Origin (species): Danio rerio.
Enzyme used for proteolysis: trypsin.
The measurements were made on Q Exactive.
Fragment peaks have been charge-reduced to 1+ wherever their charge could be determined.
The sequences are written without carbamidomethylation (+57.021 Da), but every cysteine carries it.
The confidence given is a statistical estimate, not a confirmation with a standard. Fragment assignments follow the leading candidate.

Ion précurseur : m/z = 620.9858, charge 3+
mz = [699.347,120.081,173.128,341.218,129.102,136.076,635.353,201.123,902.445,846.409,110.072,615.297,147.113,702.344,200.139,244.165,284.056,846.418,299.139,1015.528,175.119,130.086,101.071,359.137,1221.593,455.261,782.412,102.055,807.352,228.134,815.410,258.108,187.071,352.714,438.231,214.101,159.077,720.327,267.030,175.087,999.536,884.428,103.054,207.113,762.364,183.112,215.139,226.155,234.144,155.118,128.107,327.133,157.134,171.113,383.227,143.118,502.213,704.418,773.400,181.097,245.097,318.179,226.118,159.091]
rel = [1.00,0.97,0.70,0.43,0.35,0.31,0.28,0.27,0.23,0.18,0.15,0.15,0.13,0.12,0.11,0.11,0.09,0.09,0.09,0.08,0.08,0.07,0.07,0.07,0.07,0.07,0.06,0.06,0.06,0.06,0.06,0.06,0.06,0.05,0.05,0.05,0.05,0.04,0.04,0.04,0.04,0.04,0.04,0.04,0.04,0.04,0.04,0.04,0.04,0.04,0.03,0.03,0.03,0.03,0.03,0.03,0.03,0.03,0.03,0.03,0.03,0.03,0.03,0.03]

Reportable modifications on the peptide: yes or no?
Yes, the peptide carries oxidation on M12.

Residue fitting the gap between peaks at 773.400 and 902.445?
The residue matching the gap of 129.045 is glutamate (E), residue mass 129.043.

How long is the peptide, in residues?
16 residues long.

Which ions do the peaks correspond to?
immonium E	102.055
immonium F	120.081
y1-H2O+	129.102
y1-NH3+	130.086
y1+	147.113
y3++	171.113
a2+	173.128
b2-H2O+	183.112
b2+	201.123
y2-H2O+	226.155
y4++	228.134
y2+	244.165
internal-PM[+15.9949]	245.097
y3+	341.218
internal-PM[+15.9949]N	359.137
b4-H2O+	383.227
y4-NH3+	438.231
y4+	455.261
internal-KEDE	502.213
y6-CH4SO+	635.353
y6+	699.347
b7+	773.400
y7+	846.418
b8-H2O+	884.428
b8+	902.445
b9+	1015.528

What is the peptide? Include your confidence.
TVTVKEDEIFPM[+15.9949]NPPK
Confidence: 0.99

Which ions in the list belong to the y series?
y1, y2, y3, y4, y6 and y7.

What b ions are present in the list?
b2, b7, b8 and b9.

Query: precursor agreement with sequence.
Since the calculated m/z is 620.9852, the error works out to +0.9 ppm.